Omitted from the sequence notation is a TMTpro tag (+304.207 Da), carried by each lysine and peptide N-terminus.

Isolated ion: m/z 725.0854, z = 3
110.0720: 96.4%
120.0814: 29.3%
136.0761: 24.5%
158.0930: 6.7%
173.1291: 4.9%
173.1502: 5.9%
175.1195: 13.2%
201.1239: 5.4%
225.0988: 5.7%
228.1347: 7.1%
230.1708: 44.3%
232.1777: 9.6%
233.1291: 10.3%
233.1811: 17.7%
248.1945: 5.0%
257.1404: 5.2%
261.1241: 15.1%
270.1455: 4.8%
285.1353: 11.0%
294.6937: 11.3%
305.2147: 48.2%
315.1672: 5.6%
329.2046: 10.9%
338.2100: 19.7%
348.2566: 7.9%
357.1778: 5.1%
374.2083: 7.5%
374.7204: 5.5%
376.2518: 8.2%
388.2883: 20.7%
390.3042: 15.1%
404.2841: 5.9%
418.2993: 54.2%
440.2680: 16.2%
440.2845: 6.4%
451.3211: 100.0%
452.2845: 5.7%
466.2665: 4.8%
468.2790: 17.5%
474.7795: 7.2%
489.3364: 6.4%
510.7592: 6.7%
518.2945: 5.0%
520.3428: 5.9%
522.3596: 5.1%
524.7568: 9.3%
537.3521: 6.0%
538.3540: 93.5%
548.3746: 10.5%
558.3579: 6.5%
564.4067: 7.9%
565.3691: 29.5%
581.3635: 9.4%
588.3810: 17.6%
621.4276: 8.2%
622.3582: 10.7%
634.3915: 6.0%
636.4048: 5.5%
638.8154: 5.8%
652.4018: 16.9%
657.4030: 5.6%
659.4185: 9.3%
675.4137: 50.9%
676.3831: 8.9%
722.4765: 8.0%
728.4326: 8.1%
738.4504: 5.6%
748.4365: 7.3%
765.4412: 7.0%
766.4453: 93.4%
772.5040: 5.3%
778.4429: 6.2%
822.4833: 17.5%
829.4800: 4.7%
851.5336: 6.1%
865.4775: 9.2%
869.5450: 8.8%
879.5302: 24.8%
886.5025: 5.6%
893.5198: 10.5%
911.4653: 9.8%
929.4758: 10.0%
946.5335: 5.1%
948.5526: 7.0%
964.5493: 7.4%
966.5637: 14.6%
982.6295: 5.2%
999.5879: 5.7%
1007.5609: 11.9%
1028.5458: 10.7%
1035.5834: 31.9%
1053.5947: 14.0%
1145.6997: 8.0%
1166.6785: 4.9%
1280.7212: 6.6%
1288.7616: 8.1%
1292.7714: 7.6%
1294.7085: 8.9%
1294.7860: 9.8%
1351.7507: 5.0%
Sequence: IFSNISSINAFHSK, 0.99
Mods: only the fixed ones
Matched intensity: 61%
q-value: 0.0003
Protein match: FYVE, RhoGEF and PH domain-containing protein 4 (Fgd4, Q91ZT5)
Position in protein: 253-266
Species: Mus musculus
Residues the ladder does not order: none
Labelled peaks:
* 451.32 = y1
* 110.07 = immonium H
* 538.35 = y2
* 766.45 = b4
* 418.30 = b1
* 675.41 = y3
* 305.21 = whole tag
* 1035.58 = b7-H2O
* 565.37 = b2
* 120.08 = immonium F
* 879.53 = b5
* 338.21 = y3++
* 822.48 = y4
* 652.40 = b3
* 390.30 = a1
* 966.56 = b6
* 1053.59 = b7
* 1007.56 = y6
* 285.14 = int FH
* 329.20 = y3-H2O++
* 893.52 = y5
* 1294.71 = y9
* 748.44 = b4-H2O
* 228.13 = int NI
* 948.55 = b6-H2O
* 1280.72 = b9
* 851.53 = a5
* 634.39 = b3-H2O
* 520.34 = y2-H2O
* 225.10 = int HS
* 657.40 = y3-H2O
* 738.45 = a4
* 315.17 = int SNI
* 201.12 = int IS
* 257.14 = int FH-CO
* 1351.75 = b10
* 173.13 = int IS-CO
* 1166.68 = b8

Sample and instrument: The sample derives from Mus musculus. The study examines how protein solubility changes in mouse liver with age, profiling soluble and insoluble (insolubilome) protein fractions. Liver tissue fractions from mice of different ages were TMT 18-plex labelled, pooled and fractionated, so each run holds all conditions. Recorded for this sample: run type: fraction series; material: liver; fraction: 22. Digestion was done with trypsin. Which instrument and fragmentation? Orbitrap Exploris 480 and HCD.